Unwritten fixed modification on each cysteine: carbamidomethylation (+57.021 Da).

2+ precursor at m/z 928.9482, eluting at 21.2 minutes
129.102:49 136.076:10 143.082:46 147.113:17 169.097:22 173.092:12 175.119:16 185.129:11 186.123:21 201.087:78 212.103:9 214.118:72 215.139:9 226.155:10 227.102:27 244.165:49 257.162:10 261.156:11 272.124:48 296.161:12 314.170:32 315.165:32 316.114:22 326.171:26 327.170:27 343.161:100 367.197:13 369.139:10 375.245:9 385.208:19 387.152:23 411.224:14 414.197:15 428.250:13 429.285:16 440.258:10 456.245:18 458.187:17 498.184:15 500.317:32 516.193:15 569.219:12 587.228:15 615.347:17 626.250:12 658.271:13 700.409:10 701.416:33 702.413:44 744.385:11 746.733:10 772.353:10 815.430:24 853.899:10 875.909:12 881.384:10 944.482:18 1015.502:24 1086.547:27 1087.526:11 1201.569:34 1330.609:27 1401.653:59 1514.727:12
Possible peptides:
1. AAAEIAEDAAEAEDAGKPK (confidence 99%)
Precursor error: +1.0 ppm
Matched intensity: 68%
Cleavages seen: 16 of 18
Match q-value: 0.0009
Species: Saccharomyces cerevisiae
Cleavage: one end was not made by the enzyme
Order taken from the database: G16-K17
Explained peaks: y1 at 147.113; y2 at 244.165; y4 at 429.285; y5 at 500.317; y6 at 615.347; y7 at 744.385; y8 at 815.430; y9 at 944.482; y10 at 1015.502; y11 at 1086.547; y12 at 1201.569; y13 at 1330.609; y14 at 1401.653; y15 at 1514.727; b2 at 143.082; b3 at 214.118; b4 at 343.161; b5 at 456.245; y1-H2O at 129.102; y2-H2O at 226.155; a3 at 186.123; a4 at 315.165; a5 at 428.250; internal AE-CO at 173.092; internal IA at 185.129; internal AE at 201.087; internal AGK at 257.162; internal AAE at 272.124; internal AEI-H2O at 296.161; internal AEI at 314.170; internal AED at 316.114; internal AAEI at 385.208; internal AEDA at 387.152

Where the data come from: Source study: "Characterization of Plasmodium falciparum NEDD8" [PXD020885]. Species: Saccharomyces cerevisiae. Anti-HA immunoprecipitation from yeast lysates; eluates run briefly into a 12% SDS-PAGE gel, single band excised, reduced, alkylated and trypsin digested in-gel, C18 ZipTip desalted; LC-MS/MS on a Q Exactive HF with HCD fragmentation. The digestion used trypsin. The peptide ions were fragmented by HCD; the mass spectrometer was Q Exactive HF.